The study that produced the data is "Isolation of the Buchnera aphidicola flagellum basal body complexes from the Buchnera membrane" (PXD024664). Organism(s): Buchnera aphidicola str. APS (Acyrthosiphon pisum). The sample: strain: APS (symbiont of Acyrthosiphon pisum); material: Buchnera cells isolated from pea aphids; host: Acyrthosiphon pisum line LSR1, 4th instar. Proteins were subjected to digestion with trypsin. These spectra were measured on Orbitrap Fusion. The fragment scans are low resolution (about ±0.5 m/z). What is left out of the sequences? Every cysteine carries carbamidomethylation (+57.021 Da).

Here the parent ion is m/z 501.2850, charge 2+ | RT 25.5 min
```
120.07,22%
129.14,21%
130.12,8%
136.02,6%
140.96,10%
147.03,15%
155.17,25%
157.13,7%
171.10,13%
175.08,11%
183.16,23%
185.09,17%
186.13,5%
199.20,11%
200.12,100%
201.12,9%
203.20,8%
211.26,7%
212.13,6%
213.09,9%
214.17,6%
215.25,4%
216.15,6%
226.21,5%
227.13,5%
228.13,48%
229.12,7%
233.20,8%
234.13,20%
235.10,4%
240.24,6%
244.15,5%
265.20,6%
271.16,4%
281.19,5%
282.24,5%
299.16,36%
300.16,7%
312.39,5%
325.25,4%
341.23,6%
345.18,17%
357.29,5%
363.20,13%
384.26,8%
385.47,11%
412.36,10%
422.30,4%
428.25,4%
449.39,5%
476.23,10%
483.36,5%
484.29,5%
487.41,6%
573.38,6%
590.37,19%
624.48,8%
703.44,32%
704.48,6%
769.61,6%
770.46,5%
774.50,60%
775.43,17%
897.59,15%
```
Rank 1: NLALNIESK, probability 99%
Formula: C43H76N12O15; Precursor error: +0.1 ppm; Explained intensity: 57%; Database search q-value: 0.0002; Source protein: 6-phosphogluconate dehydrogenase, decarboxylating (gnd, P57208); Observed mass: 1000.555 Da; Order taken from the database: N1-L2
Ions assigned: {"200.12": "a2", "774.50": "y7", "228.13": "b2", "299.16": "b3", "703.44": "y6", "129.14": "y1-H2O", "234.13": "y2", "590.37": "y5", "345.18": "y3-H2O", "775.43": "y7 13C", "147.03": "y1", "363.20": "y3", "412.36": "b4", "476.23": "y4", "384.26": "a4", "211.26": "b2-NH3", "704.48": "y6 13C", "573.38": "y5-NH3", "216.15": "y2-H2O", "281.19": "b3-H2O", "271.16": "a3"}